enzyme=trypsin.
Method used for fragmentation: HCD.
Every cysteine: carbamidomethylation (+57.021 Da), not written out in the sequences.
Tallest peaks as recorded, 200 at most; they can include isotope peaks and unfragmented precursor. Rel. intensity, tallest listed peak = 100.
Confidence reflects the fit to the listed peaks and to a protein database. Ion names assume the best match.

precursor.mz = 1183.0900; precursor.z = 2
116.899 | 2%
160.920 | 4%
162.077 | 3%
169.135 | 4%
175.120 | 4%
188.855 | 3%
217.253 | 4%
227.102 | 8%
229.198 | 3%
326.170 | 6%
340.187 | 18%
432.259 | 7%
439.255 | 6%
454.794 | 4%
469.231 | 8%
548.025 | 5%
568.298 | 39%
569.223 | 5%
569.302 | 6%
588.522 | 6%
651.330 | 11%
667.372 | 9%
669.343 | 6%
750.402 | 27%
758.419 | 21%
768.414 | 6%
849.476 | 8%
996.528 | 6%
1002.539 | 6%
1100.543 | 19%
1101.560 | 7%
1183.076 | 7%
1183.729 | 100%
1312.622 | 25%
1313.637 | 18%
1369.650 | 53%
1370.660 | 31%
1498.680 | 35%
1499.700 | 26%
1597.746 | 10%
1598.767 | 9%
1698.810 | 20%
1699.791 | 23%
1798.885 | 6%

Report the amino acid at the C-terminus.
The residue is arginine (R).

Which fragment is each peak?
1369.650 is y13+ | 568.298 is b5+ | 1498.680 is y14+ | 1370.660 is y13+ 13C | 750.402 is b7-H2O+ | 1312.622 is y12+ | 758.419 is y7+ | 1698.810 is y16+ | 1100.543 is y10+ | 340.187 is int PEI | 1597.746 is y15+ | 667.372 is b6+ | 849.476 is b8-H2O+ | 227.102 is int PE | 469.231 is int PEIE | 432.259 is y4+ | 768.414 is b7+ | 439.255 is b4+ | 996.528 is b9+ | 326.170 is b3+ | 569.302 is b5+ 13C | 669.343 is int PEIEVT | 169.135 is a2+ | 175.120 is y1+

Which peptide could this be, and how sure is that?
VPEIEVTVEGPN(deam)NNNPQTSAVR
Reliability: probable, 90%
Alternatives: nothing close

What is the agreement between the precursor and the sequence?
Calc. m/z 1183.0851, error +4.1 ppm.

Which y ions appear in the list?
y1, y4, y7, y10, y12, y13, y14, y15 and y16.

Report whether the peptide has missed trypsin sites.
It has none.

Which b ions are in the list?
b3, b4, b5, b6, b7 and b9.